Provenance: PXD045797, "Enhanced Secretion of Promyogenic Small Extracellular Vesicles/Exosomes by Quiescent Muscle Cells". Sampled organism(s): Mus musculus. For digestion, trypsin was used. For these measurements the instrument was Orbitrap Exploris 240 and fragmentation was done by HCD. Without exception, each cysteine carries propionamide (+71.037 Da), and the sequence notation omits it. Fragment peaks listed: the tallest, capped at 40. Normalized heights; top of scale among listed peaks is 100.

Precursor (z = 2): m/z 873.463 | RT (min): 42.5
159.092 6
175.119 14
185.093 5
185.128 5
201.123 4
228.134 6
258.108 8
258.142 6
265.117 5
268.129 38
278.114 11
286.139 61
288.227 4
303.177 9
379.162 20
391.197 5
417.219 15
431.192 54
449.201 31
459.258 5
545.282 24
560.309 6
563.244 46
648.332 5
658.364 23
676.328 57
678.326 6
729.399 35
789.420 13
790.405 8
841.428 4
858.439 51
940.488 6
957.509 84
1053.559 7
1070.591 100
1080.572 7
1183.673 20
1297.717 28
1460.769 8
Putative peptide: [Formyl]-GVTYNIIVEALQNQR
Estimated probability: 90%
PTMs: formylation on the N-terminus | Calculated monoisotopic mass: 1744.9108 Da | Intensity explained: 92% | Bond coverage: 13 of 14 | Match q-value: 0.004 | Source protein: Fibronectin (Fn1, P11276) | Location: 2255-2269 | Observed mass: 1744.911 Da | Stretches of unproven order: G1-V2
Fragment annotation:
175.12 → y1
185.09 → b2
185.13 → internal-AL
201.12 → internal-VT
228.13 → internal-NI
258.14 → a3
265.12 → internal-TY
268.13 → b3-H2O
278.11 → internal-YN
286.14 → b3
303.18 → y2
379.16 → internal-TYN
391.20 → internal-YNI
417.22 → y3
431.19 → b4-H2O
449.20 → b4
545.28 → y4
563.24 → b5
648.33 → a6
658.36 → y5
676.33 → b6
729.40 → y6
858.44 → y7
940.49 → y8-NH3
957.51 → y8
1053.56 → y9-NH3
1070.59 → y9
1183.67 → y10
1297.72 → y11
1460.77 → y12